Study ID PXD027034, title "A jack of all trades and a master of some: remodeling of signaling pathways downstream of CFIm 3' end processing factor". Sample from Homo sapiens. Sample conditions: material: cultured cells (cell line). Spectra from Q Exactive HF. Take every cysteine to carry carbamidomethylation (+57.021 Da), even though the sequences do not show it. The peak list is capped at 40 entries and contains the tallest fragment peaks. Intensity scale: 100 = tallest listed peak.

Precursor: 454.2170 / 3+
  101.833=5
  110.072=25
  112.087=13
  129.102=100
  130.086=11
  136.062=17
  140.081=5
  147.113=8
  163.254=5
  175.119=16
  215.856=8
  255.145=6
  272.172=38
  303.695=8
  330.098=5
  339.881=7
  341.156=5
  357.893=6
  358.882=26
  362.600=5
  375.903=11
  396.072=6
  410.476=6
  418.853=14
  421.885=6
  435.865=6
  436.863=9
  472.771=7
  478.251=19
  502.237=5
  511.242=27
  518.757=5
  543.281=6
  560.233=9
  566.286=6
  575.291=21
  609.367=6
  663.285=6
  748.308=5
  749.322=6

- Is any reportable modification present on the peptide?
  Yes. Mods: phosphorylation on S9.

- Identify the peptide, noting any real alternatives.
  LKGDNEKHS[Phospho]PR (prob. 99%)

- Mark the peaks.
  - immonium H, 110.072
- immonium R-NH3, 112.087
- y_1, 175.119
- y_2-NH3, 255.145
- y_2, 272.172
- y_4-H3PO4, 478.251
- b_5-NH3, 511.242
- y_9^2+, 560.233
- y_10-H3PO4^2+, 575.291